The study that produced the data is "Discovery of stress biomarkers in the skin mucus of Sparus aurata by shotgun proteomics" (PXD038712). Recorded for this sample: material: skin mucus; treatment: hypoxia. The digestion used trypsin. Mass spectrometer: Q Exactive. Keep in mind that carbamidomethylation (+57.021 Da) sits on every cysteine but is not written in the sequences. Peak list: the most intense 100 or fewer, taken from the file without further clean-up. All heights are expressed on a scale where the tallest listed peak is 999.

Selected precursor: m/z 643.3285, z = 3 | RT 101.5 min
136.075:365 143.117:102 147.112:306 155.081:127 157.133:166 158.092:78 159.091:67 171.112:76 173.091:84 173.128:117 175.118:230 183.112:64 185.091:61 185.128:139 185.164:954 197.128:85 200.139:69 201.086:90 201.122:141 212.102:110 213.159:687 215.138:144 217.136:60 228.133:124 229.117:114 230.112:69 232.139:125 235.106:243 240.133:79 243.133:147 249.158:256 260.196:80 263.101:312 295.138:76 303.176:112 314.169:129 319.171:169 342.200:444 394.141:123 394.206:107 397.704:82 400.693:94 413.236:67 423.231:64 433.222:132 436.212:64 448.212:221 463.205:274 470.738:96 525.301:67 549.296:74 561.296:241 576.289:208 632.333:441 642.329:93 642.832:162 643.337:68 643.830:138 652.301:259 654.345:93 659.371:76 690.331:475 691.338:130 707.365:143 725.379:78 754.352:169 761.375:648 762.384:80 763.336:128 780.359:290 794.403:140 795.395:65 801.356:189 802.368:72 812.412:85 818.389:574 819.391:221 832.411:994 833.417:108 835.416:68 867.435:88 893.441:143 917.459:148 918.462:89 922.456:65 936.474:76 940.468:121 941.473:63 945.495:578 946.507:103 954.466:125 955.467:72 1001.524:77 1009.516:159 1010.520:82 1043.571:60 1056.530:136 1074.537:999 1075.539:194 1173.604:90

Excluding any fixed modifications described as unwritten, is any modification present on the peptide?
No, nothing to report.

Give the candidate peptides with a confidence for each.
1. NPTVLEASAGAVQNLCAGR [near certain]

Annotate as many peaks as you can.
158.092 [y1-NH3] | 175.118 [y1] | 212.102 [b2] | 228.133 [int GAV] | 230.112 [int ASA] | 232.139 [y2] | 295.138 [b3-H2O] | 303.176 [y3] | 314.169 [int LEA] | 394.206 [b4-H2O] | 413.236 [int VLEA] | 463.205 [y4] | 525.301 [b5] | 576.289 [y5] | 654.345 [b6] | 690.331 [y6] | 691.338 [y6 isotope] | 707.365 [b7-H2O] | 725.379 [b7] | 794.403 [b8-H2O] | 801.356 [y7-NH3] | 812.412 [b8] | 818.389 [y7] | 819.391 [y7 isotope] | 917.459 [y8] | 918.462 [y8 isotope] | 922.456 [b10-H2O] | 940.468 [b10] | 941.473 [b10 isotope]
Probably co-isolated: LVELAEALESGR, 2+, precursor 643.85. Ions: 213.159 [b2] | 319.171 [y3] | 342.200 [b3] | 448.212 [y4] | 561.296 [y5] | 632.333 [y6] | 761.375 [y7] | 832.411 [y8] | 945.495 [y9] | 1074.537 [y10] | 1173.604 [y11]